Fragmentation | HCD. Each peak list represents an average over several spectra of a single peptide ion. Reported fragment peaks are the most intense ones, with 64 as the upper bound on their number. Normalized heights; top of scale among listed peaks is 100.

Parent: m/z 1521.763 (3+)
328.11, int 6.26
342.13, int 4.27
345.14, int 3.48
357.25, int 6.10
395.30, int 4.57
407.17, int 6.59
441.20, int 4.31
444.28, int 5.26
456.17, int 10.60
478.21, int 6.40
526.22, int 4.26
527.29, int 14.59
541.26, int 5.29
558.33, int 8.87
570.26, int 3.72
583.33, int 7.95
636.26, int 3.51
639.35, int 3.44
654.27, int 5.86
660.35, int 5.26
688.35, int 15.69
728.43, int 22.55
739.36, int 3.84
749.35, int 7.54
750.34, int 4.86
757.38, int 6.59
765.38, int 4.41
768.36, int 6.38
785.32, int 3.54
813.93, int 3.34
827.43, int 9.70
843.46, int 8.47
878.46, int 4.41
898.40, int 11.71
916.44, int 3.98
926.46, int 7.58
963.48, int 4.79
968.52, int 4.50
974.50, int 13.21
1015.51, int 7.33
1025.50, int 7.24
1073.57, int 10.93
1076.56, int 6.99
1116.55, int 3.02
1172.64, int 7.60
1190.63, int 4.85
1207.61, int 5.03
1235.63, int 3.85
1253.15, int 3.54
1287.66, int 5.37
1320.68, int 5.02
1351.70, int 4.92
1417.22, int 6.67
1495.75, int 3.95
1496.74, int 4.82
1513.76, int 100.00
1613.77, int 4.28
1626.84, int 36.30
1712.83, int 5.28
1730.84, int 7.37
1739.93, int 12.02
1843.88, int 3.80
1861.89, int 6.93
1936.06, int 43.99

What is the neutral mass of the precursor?
The expression (m/z − 1.00728) × 3 evaluates to 4562.267 Da.

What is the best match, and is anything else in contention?
YWGAPIPMVTLEDGTVMPTPDDQLPVILPEDVVMDGINSPIK
Confidence: 99%

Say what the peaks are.
328.11 = internal-PDD; 342.13 = internal-PED; 357.25 = y3; 407.17 = b3; 441.20 = internal-PEDV; 444.28 = y4; 456.17 = internal-PDDQ; 478.21 = b4; 526.22 = internal-PTPDD; 558.33 = y5; 639.35 = internal-PIPMVT; 654.27 = internal-PTPDDQ; 660.35 = a6; 688.35 = b6; 728.43 = y7; 757.38 = y14++; 813.93 = y15++; 843.46 = y8; 916.44 = b8; 968.52 = y18++; 974.50 = y9; 1015.51 = b9; 1073.57 = y10; 1116.55 = b10; 1172.64 = y11; 1287.66 = y12; 1351.70 = y25++; 1417.22 = y26++; 1495.75 = y14-H2O; 1496.74 = y14-NH3; 1513.76 = y14; 1613.77 = b15-H2O; 1626.84 = y15; 1712.83 = b16-H2O; 1730.84 = b16; 1739.93 = y16; 1843.88 = b17-H2O; 1861.89 = b17; 1936.06 = y18